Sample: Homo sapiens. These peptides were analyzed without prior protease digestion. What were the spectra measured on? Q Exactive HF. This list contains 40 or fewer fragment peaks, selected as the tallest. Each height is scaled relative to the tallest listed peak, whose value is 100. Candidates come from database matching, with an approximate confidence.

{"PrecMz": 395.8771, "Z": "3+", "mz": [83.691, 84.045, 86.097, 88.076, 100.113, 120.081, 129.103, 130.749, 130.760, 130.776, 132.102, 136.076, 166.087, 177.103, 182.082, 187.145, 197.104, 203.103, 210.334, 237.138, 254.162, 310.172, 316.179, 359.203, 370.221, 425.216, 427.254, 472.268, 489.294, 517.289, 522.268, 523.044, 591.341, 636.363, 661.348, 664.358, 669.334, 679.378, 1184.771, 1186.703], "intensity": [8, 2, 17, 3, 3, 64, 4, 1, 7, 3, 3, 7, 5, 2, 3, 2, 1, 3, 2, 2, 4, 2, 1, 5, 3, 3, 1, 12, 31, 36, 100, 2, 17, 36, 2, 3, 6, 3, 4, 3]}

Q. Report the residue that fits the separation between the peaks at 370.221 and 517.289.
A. The peaks are 147.068 apart, matching phenylalanine (F) with residue mass 147.068.

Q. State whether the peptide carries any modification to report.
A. No modification to report.

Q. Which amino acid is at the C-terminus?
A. Residue: tyrosine (Y).

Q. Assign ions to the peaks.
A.
120.08 → immonium F
136.08 → immonium Y
177.10 → b4-NH3 2+
182.08 → y1
197.10 → b2-NH3
254.16 → internal PR
370.22 → b4
425.22 → y3
489.29 → a5
517.29 → b5
522.27 → y4
636.36 → a6
664.36 → b6
669.33 → y5

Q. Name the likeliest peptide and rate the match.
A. {"GRVGFFPRSY": "99%"}

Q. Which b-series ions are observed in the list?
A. b4, b5 and b6.

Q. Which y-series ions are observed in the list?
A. y1, y3, y4 and y5.

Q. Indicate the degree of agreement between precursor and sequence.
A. By calculation the m/z is 395.8770, which means an error of +0.3 ppm.